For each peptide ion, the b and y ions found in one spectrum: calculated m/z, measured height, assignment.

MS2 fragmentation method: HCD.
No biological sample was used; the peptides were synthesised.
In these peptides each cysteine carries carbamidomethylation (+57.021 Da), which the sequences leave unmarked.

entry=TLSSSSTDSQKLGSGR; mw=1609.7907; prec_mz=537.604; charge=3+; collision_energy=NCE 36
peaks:
m/z: 175.119 | RelativeIntensity: 12 | id: y1
m/z: 215.139 | RelativeIntensity: 55 | id: b2
m/z: 232.140 | RelativeIntensity: 9 | id: y2
m/z: 302.171 | RelativeIntensity: 9 | id: b3
m/z: 319.172 | RelativeIntensity: 14 | id: y3
m/z: 376.194 | RelativeIntensity: 96 | id: y4
m/z: 416.735 | RelativeIntensity: 15 | id: y8²⁺
m/z: 474.249 | RelativeIntensity: 12 | id: y9²⁺
m/z: 489.278 | RelativeIntensity: 85 | id: y5
m/z: 524.773 | RelativeIntensity: 27 | id: y10²⁺
m/z: 568.289 | RelativeIntensity: 44 | id: y11²⁺
m/z: 611.805 | RelativeIntensity: 65 | id: y12²⁺
m/z: 617.373 | RelativeIntensity: 54 | id: y6
m/z: 646.820 | RelativeIntensity: 4 | id: b13²⁺
m/z: 655.321 | RelativeIntensity: 48 | id: y13²⁺
m/z: 690.336 | RelativeIntensity: 20 | id: b14²⁺
m/z: 698.837 | RelativeIntensity: 100 | id: y14²⁺
m/z: 745.432 | RelativeIntensity: 20 | id: y7
m/z: 832.464 | RelativeIntensity: 54 | id: y8
m/z: 947.490 | RelativeIntensity: 56 | id: y9
m/z: 1048.538 | RelativeIntensity: 36 | id: y10
m/z: 1135.570 | RelativeIntensity: 20 | id: y11
m/z: 1222.602 | RelativeIntensity: 15 | id: y12

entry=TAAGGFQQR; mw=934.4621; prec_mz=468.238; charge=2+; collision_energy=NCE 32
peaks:
m/z: 173.092 | RelativeIntensity: 57 | id: b2
m/z: 175.119 | RelativeIntensity: 16 | id: y1
m/z: 244.129 | RelativeIntensity: 6 | id: b3
m/z: 289.656 | RelativeIntensity: 2 | id: y4²⁺
m/z: 301.151 | RelativeIntensity: 1 | id: b4
m/z: 303.178 | RelativeIntensity: 8 | id: y2
m/z: 318.167 | RelativeIntensity: 2 | id: y5²⁺
m/z: 346.677 | RelativeIntensity: 2 | id: y6²⁺
m/z: 382.196 | RelativeIntensity: 2 | id: y7²⁺
m/z: 417.714 | RelativeIntensity: 2 | id: y8²⁺
m/z: 431.236 | RelativeIntensity: 17 | id: y3
m/z: 578.305 | RelativeIntensity: 9 | id: y4
m/z: 635.326 | RelativeIntensity: 25 | id: y5
m/z: 692.347 | RelativeIntensity: 76 | id: y6
m/z: 763.385 | RelativeIntensity: 100 | id: y7
m/z: 834.422 | RelativeIntensity: 8 | id: y8

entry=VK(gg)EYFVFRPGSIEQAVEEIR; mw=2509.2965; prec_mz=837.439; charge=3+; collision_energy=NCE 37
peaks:
m/z: 175.119 | RelativeIntensity: 17 | id: y1
m/z: 288.203 | RelativeIntensity: 21 | id: y2
m/z: 342.214 | RelativeIntensity: 6 | id: b2
m/z: 417.246 | RelativeIntensity: 5 | id: y3
m/z: 471.256 | RelativeIntensity: 6 | id: b3
m/z: 546.288 | RelativeIntensity: 4 | id: y4
m/z: 664.346 | RelativeIntensity: 2 | id: y12²⁺
m/z: 716.394 | RelativeIntensity: 4 | id: y6
m/z: 742.397 | RelativeIntensity: 6 | id: y13²⁺
m/z: 815.931 | RelativeIntensity: 15 | id: y14²⁺
m/z: 844.452 | RelativeIntensity: 8 | id: y7
m/z: 865.465 | RelativeIntensity: 21 | id: y15²⁺
m/z: 938.999 | RelativeIntensity: 35 | id: y16²⁺
m/z: 973.495 | RelativeIntensity: 7 | id: y8
m/z: 1020.531 | RelativeIntensity: 71 | id: y17²⁺
m/z: 1085.052 | RelativeIntensity: 100 | id: y18²⁺
m/z: 1206.121 | RelativeIntensity: 11 | id: y19²⁺
m/z: 1230.632 | RelativeIntensity: 2 | id: y11
m/z: 1327.685 | RelativeIntensity: 28 | id: y12

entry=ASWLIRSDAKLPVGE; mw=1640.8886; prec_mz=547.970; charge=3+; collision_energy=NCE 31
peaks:
m/z: 148.060 | RelativeIntensity: 42 | id: y1
m/z: 159.076 | RelativeIntensity: 26 | id: b2
m/z: 205.082 | RelativeIntensity: 24 | id: y2
m/z: 304.150 | RelativeIntensity: 3 | id: y3
m/z: 345.156 | RelativeIntensity: 5 | id: b3
m/z: 401.203 | RelativeIntensity: 56 | id: y4
m/z: 458.240 | RelativeIntensity: 5 | id: b4
m/z: 514.287 | RelativeIntensity: 10 | id: y5
m/z: 536.293 | RelativeIntensity: 13 | id: y10²⁺
m/z: 592.835 | RelativeIntensity: 60 | id: y11²⁺
m/z: 621.354 | RelativeIntensity: 3 | id: b11²⁺
m/z: 642.382 | RelativeIntensity: 3 | id: y6
m/z: 649.377 | RelativeIntensity: 100 | id: y12²⁺
m/z: 713.419 | RelativeIntensity: 6 | id: y7
m/z: 742.417 | RelativeIntensity: 81 | id: y13²⁺
m/z: 747.925 | RelativeIntensity: 8 | id: b14²⁺
m/z: 785.933 | RelativeIntensity: 32 | id: y14²⁺
m/z: 915.478 | RelativeIntensity: 3 | id: y9

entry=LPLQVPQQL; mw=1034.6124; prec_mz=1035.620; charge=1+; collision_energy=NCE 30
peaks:
m/z: 132.102 | RelativeIntensity: 5 | id: y1
m/z: 211.144 | RelativeIntensity: 19 | id: b2
m/z: 260.160 | RelativeIntensity: 20 | id: y2
m/z: 324.228 | RelativeIntensity: 7 | id: b3
m/z: 452.287 | RelativeIntensity: 76 | id: b4
m/z: 485.272 | RelativeIntensity: 100 | id: y4
m/z: 551.355 | RelativeIntensity: 77 | id: b5
m/z: 584.340 | RelativeIntensity: 16 | id: y5
m/z: 776.466 | RelativeIntensity: 4 | id: b7
m/z: 904.525 | RelativeIntensity: 4 | id: b8

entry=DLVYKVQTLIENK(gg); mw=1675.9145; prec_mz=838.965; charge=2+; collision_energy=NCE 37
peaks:
m/z: 229.118 | RelativeIntensity: 100 | id: b2
m/z: 261.156 | RelativeIntensity: 98 | id: y1
m/z: 328.187 | RelativeIntensity: 73 | id: b3
m/z: 375.199 | RelativeIntensity: 53 | id: y2
m/z: 491.250 | RelativeIntensity: 15 | id: b4
m/z: 504.241 | RelativeIntensity: 10 | id: y3
m/z: 617.325 | RelativeIntensity: 7 | id: y4
m/z: 619.345 | RelativeIntensity: 11 | id: b5
m/z: 718.413 | RelativeIntensity: 35 | id: b6
m/z: 730.409 | RelativeIntensity: 3 | id: y5
m/z: 831.457 | RelativeIntensity: 4 | id: y6
m/z: 947.520 | RelativeIntensity: 11 | id: b8
m/z: 1058.584 | RelativeIntensity: 4 | id: y8
m/z: 1060.604 | RelativeIntensity: 7 | id: b9

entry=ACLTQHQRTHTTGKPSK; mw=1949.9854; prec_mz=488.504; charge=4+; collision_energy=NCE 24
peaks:
m/z: 232.075 | RelativeIntensity: 21 | id: b2
m/z: 331.198 | RelativeIntensity: 1 | id: y3
m/z: 345.159 | RelativeIntensity: 2 | id: b3
m/z: 359.708 | RelativeIntensity: 3 | id: y7²⁺
m/z: 445.551 | RelativeIntensity: 2 | id: b11³⁺
m/z: 459.916 | RelativeIntensity: 2 | id: y12³⁺
m/z: 502.603 | RelativeIntensity: 2 | id: y13³⁺
m/z: 516.314 | RelativeIntensity: 2 | id: y5
m/z: 536.285 | RelativeIntensity: 24 | id: y14³⁺
m/z: 573.980 | RelativeIntensity: 100 | id: y15³⁺
m/z: 602.301 | RelativeIntensity: 2 | id: b16³⁺
m/z: 617.299 | RelativeIntensity: 2 | id: b10²⁺
m/z: 627.323 | RelativeIntensity: 21 | id: y16³⁺
m/z: 689.371 | RelativeIntensity: 1 | id: y12²⁺

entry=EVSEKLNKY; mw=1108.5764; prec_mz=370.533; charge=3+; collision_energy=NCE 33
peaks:
m/z: 182.081 | RelativeIntensity: 100 | id: y1
m/z: 229.118 | RelativeIntensity: 5 | id: b2
m/z: 310.176 | RelativeIntensity: 73 | id: y2
m/z: 333.203 | RelativeIntensity: 37 | id: y5²⁺
m/z: 397.724 | RelativeIntensity: 11 | id: y6²⁺
m/z: 424.219 | RelativeIntensity: 57 | id: y3
m/z: 441.240 | RelativeIntensity: 87 | id: y7²⁺
m/z: 537.303 | RelativeIntensity: 51 | id: y4
m/z: 573.288 | RelativeIntensity: 12 | id: b5
m/z: 665.398 | RelativeIntensity: 81 | id: y5
m/z: 794.441 | RelativeIntensity: 11 | id: y6
m/z: 881.473 | RelativeIntensity: 8 | id: y7

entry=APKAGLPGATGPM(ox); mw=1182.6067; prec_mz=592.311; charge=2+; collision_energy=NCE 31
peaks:
m/z: 166.053 | RelativeIntensity: 9 | id: y1
m/z: 169.097 | RelativeIntensity: 6 | id: b2
m/z: 263.106 | RelativeIntensity: 100 | id: y2
m/z: 297.192 | RelativeIntensity: 7 | id: b3
m/z: 320.127 | RelativeIntensity: 62 | id: y3
m/z: 368.229 | RelativeIntensity: 8 | id: b4
m/z: 421.175 | RelativeIntensity: 27 | id: y4
m/z: 425.251 | RelativeIntensity: 5 | id: b5
m/z: 461.261 | RelativeIntensity: 2 | id: b11²⁺
m/z: 492.212 | RelativeIntensity: 2 | id: y5
m/z: 509.788 | RelativeIntensity: 2 | id: b12²⁺
m/z: 538.335 | RelativeIntensity: 80 | id: b6
m/z: 549.234 | RelativeIntensity: 3 | id: y6
m/z: 556.792 | RelativeIntensity: 9 | id: y12²⁺
m/z: 635.388 | RelativeIntensity: 4 | id: b7
m/z: 646.286 | RelativeIntensity: 61 | id: y7
m/z: 692.409 | RelativeIntensity: 5 | id: b8
m/z: 759.371 | RelativeIntensity: 2 | id: y8
m/z: 763.446 | RelativeIntensity: 16 | id: b9
m/z: 864.494 | RelativeIntensity: 16 | id: b10
m/z: 887.429 | RelativeIntensity: 2 | id: y10
m/z: 921.515 | RelativeIntensity: 20 | id: b11
m/z: 1015.524 | RelativeIntensity: 2 | id: y11

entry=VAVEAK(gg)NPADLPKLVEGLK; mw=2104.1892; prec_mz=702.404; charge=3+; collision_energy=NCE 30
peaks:
m/z: 147.113 | RelativeIntensity: 17 | id: y1
m/z: 171.113 | RelativeIntensity: 86 | id: b2
m/z: 260.197 | RelativeIntensity: 2 | id: y2
m/z: 270.181 | RelativeIntensity: 23 | id: b3
m/z: 317.218 | RelativeIntensity: 14 | id: y3
m/z: 399.224 | RelativeIntensity: 14 | id: b4
m/z: 442.284 | RelativeIntensity: 23 | id: y8²⁺
m/z: 446.261 | RelativeIntensity: 10 | id: y4
m/z: 470.261 | RelativeIntensity: 4 | id: b5
m/z: 498.826 | RelativeIntensity: 14 | id: y9²⁺
m/z: 545.329 | RelativeIntensity: 8 | id: y5
m/z: 555.283 | RelativeIntensity: 4 | id: b10²⁺
m/z: 556.340 | RelativeIntensity: 3 | id: y10²⁺
m/z: 591.858 | RelativeIntensity: 2 | id: y11²⁺
m/z: 640.385 | RelativeIntensity: 49 | id: y12²⁺
m/z: 658.413 | RelativeIntensity: 8 | id: y6
m/z: 697.406 | RelativeIntensity: 69 | id: y13²⁺
m/z: 712.399 | RelativeIntensity: 6 | id: b6
m/z: 780.941 | RelativeIntensity: 3 | id: b14²⁺
m/z: 786.508 | RelativeIntensity: 5 | id: y7
m/z: 818.475 | RelativeIntensity: 53 | id: y14²⁺
m/z: 826.442 | RelativeIntensity: 6 | id: b7
m/z: 853.994 | RelativeIntensity: 89 | id: y15²⁺
m/z: 883.561 | RelativeIntensity: 49 | id: y8
m/z: 894.996 | RelativeIntensity: 2 | id: b16²⁺
m/z: 918.515 | RelativeIntensity: 100 | id: y16²⁺
m/z: 923.507 | RelativeIntensity: 2 | id: b17²⁺
m/z: 968.049 | RelativeIntensity: 51 | id: y17²⁺
m/z: 996.645 | RelativeIntensity: 18 | id: y9
m/z: 1003.568 | RelativeIntensity: 18 | id: y18²⁺
m/z: 1109.559 | RelativeIntensity: 4 | id: b10
m/z: 1111.672 | RelativeIntensity: 15 | id: y10
m/z: 1182.709 | RelativeIntensity: 6 | id: y11
m/z: 1222.643 | RelativeIntensity: 3 | id: b11
m/z: 1279.762 | RelativeIntensity: 44 | id: y12
m/z: 1393.805 | RelativeIntensity: 11 | id: y13

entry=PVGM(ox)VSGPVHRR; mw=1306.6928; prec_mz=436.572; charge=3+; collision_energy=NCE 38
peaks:
m/z: 175.119 | RelativeIntensity: 100 | id: y1
m/z: 197.128 | RelativeIntensity: 20 | id: b2
m/z: 254.150 | RelativeIntensity: 15 | id: b3
m/z: 332.704 | RelativeIntensity: 8 | id: y5²⁺
m/z: 361.214 | RelativeIntensity: 27 | id: y6²⁺
m/z: 404.730 | RelativeIntensity: 35 | id: y7²⁺
m/z: 454.265 | RelativeIntensity: 30 | id: y8²⁺
m/z: 468.279 | RelativeIntensity: 5 | id: y3
m/z: 500.254 | RelativeIntensity: 10 | id: b5
m/z: 556.293 | RelativeIntensity: 27 | id: y10²⁺
m/z: 605.827 | RelativeIntensity: 12 | id: y11²⁺
m/z: 664.400 | RelativeIntensity: 8 | id: y5
m/z: 721.422 | RelativeIntensity: 8 | id: y6
m/z: 808.454 | RelativeIntensity: 18 | id: y7
m/z: 907.522 | RelativeIntensity: 8 | id: y8

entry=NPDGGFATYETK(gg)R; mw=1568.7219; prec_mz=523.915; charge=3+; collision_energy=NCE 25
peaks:
m/z: 175.119 | RelativeIntensity: 9 | id: y1
m/z: 212.103 | RelativeIntensity: 7 | id: b2
m/z: 259.656 | RelativeIntensity: 6 | id: y3²⁺
m/z: 324.177 | RelativeIntensity: 7 | id: y4²⁺
m/z: 327.130 | RelativeIntensity: 3 | id: b3
m/z: 405.709 | RelativeIntensity: 28 | id: y5²⁺
m/z: 417.257 | RelativeIntensity: 12 | id: y2
m/z: 441.173 | RelativeIntensity: 3 | id: b5
m/z: 456.233 | RelativeIntensity: 19 | id: y6²⁺
m/z: 491.751 | RelativeIntensity: 13 | id: y7²⁺
m/z: 518.305 | RelativeIntensity: 74 | id: y3
m/z: 565.285 | RelativeIntensity: 10 | id: y8²⁺
m/z: 588.241 | RelativeIntensity: 15 | id: b6
m/z: 593.796 | RelativeIntensity: 2 | id: y9²⁺
m/z: 622.307 | RelativeIntensity: 6 | id: y10²⁺
m/z: 647.347 | RelativeIntensity: 100 | id: y4
m/z: 659.278 | RelativeIntensity: 31 | id: b7
m/z: 679.820 | RelativeIntensity: 7 | id: y11²⁺
m/z: 728.347 | RelativeIntensity: 15 | id: y12²⁺
m/z: 760.326 | RelativeIntensity: 26 | id: b8
m/z: 810.410 | RelativeIntensity: 58 | id: y5
m/z: 911.458 | RelativeIntensity: 14 | id: y6
m/z: 923.389 | RelativeIntensity: 4 | id: b9
m/z: 982.495 | RelativeIntensity: 5 | id: y7